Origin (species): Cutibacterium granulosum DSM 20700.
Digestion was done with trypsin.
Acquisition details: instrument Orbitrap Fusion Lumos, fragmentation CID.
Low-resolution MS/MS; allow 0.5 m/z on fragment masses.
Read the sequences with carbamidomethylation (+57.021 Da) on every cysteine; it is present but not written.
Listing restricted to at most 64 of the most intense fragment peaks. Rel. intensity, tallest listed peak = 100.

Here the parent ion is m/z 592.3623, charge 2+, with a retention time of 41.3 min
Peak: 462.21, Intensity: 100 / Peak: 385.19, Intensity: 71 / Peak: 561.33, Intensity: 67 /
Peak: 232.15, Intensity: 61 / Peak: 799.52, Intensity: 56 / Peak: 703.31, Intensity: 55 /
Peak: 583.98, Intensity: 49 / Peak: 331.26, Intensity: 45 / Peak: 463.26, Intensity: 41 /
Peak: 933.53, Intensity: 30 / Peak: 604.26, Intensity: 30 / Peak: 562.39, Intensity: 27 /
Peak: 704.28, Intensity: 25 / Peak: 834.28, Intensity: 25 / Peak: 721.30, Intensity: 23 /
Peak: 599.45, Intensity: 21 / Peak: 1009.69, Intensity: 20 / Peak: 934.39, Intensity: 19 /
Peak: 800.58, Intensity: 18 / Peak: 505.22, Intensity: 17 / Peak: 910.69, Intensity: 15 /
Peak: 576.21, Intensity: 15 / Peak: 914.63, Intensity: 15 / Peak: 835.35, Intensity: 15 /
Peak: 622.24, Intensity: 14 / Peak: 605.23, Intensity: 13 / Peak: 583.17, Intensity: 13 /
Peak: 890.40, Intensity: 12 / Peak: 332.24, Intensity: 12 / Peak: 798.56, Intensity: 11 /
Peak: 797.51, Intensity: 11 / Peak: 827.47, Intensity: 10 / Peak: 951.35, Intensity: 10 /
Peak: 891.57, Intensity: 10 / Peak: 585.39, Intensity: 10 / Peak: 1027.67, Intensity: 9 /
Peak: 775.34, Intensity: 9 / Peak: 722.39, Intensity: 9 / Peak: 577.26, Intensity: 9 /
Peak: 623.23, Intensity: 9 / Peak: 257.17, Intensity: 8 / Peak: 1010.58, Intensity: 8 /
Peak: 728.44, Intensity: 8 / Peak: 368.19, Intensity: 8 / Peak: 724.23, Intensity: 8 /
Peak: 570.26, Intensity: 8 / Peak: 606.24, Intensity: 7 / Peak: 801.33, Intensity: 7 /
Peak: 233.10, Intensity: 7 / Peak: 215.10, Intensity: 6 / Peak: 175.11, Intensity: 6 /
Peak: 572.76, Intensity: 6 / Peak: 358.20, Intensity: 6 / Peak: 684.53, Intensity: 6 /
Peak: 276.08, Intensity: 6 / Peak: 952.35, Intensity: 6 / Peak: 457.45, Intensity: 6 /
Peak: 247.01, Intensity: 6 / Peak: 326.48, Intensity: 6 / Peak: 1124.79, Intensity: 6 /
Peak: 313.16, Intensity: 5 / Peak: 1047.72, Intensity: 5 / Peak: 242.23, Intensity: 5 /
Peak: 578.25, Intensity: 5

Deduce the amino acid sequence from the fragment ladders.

Neutral mass 1182.710 Da (precursor m/z 592.3623, 2+).

y ions in order from the C-terminus, measured from water plus a proton (19.018):
y1 175.11: +156.09 = R
y? 599.45: +424.34 = an unassigned stretch
y? 728.44: +128.99 = E
y? 799.52: +71.08 = A
y? 914.63: +115.11 = D
y? 1027.67: +113.04 = L/I
Spacing between the final y ion and MH+: 156.05 = R

We read the b series from the N-terminus, starting from a proton (1.007):
b? 385.19: +384.18 = an unassigned stretch
b? 585.39: +200.20 = maybe A + E, or L/I + S, or T + V; order not shown
b? 684.53: +99.14 = V
b? 797.51: +112.98 = L/I
b? 910.69: +113.18 = L/I
b? 1009.69: +99.00 = V
Last b ion to whole peptide (MH+, less water): 156.02 = R

Result: RLDAEVLIVR, 1182.708 Da (calculated). These steps cannot tell L from I.

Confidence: 99%
Assigned peaks:
175.11  y1
242.23  a2
257.17  y2-NH3
368.19  b3-NH3
385.19  b3
585.39  b5
599.45  y5
684.53  b6
728.44  y6
797.51  b7
799.52  y7
800.58  y7 M+1
910.69  b8
914.63  y8
1009.69  b9
1010.58  b9 M+1
1027.67  y9